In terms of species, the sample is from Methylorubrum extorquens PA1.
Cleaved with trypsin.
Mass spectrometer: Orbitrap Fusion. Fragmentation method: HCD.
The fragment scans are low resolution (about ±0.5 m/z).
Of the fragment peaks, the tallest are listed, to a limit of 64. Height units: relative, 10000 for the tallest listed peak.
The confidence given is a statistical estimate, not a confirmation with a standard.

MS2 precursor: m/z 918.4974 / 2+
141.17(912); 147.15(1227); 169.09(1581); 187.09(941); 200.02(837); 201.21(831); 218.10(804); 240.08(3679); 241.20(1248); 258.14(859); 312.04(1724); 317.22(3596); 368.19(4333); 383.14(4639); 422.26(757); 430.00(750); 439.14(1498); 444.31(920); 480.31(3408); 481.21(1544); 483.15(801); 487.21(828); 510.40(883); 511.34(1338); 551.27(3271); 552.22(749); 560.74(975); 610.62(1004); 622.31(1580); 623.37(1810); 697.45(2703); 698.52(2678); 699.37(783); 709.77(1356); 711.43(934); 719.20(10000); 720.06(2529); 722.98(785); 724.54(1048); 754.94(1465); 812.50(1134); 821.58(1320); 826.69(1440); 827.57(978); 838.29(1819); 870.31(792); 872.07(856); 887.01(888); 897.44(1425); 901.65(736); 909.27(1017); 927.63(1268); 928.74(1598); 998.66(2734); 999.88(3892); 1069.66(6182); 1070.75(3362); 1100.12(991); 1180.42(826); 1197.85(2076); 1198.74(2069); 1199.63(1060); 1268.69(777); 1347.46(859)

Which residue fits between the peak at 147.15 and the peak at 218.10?
The interval measures 70.95 and matches alanine (A), residue mass 71.04.

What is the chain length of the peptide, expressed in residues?
A total of 19 residues.

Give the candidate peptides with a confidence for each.
QEAAPAAQAATEPLGIVAK, 99%

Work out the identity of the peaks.
147.15 → y1
218.10 → y2
240.08 → b2-H2O
258.14 → b2
312.04 → b3-NH3
317.22 → y3
383.14 → b4-NH3
480.31 → b5-NH3
487.21 → y5
551.27 → b6-NH3
552.22 → b6-NH3 iso1
622.31 → b7-NH3
697.45 → y7
719.20 → y15²⁺
838.29 → b9
927.63 → y9
998.66 → y10
1069.66 → y11
1070.75 → y11 iso1
1197.85 → y12
1268.69 → y13

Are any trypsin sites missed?
No.